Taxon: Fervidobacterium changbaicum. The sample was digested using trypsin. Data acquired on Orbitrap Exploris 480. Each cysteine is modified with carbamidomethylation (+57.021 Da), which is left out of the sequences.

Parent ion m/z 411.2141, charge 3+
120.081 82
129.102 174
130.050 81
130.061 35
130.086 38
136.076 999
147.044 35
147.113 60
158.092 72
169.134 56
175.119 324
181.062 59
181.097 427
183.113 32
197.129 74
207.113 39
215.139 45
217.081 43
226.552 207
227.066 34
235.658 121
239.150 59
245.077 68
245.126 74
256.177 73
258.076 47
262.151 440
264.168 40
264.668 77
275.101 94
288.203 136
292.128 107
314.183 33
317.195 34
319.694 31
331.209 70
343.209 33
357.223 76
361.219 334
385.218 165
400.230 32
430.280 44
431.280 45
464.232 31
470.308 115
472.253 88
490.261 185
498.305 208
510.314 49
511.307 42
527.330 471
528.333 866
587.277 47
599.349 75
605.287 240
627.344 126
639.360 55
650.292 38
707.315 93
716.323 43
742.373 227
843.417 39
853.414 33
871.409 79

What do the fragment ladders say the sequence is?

For the precursor at m/z 411.2141 in charge state 3+, the neutral mass is 1230.620 Da.

Take water plus a proton (19.018) as the start and read the y series from the C-terminus:
y1 175.119: +156.101 = R
y2 262.151: +87.032 = S
y3 361.219: +99.068 = V
y4 490.261: +129.042 = E
y5 605.287: +115.026 = D
Taking the last y ion from MH+ leaves 626.34 = a stretch of undetermined residues

Starting from a proton (1.007), the b series reads from the N-terminus:
b2 256.177: +255.170 = a gap, perhaps R + V
b3 385.218: +129.041 = E
b4 498.305: +113.087 = L/I
b5 627.344: +129.039 = E
b6 742.373: +115.029 = D
b7 871.409: +129.036 = E
Delta mass, final b ion to full peptide (MH+ minus water): 342.21 = a stretch of undetermined residues

Together the steps give [gap 255.170]ELEDEVSR, with each open stretch written as its mass. L stands for leucine or isoleucine, which have the same mass.

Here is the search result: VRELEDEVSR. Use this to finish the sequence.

255.170 Da is VR, whose residues add up to 255.170.
The whole peptide comes to 1230.620 Da, against 1230.620 measured.

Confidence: 0.99
Peak annotations: y1 (175.119) | y2 (262.151) | y3 (361.219) | y4 (490.261) | y5 (605.287) | b2 (256.177) | b3 (385.218) | b4 (498.305) | b5 (627.344) | b6 (742.373) | b7 (871.409) | y1-NH3 (158.092) | y2-NH3 (245.126) | y3-H2O (343.209) | y4-H2O (472.253) | y5-H2O (587.277) | y6-H2O (716.323) | b2-NH3 (239.150) | b2-NH3++ (120.081) | a3 (357.223) | a4 (470.308) | a5 (599.349) | a7 (843.417)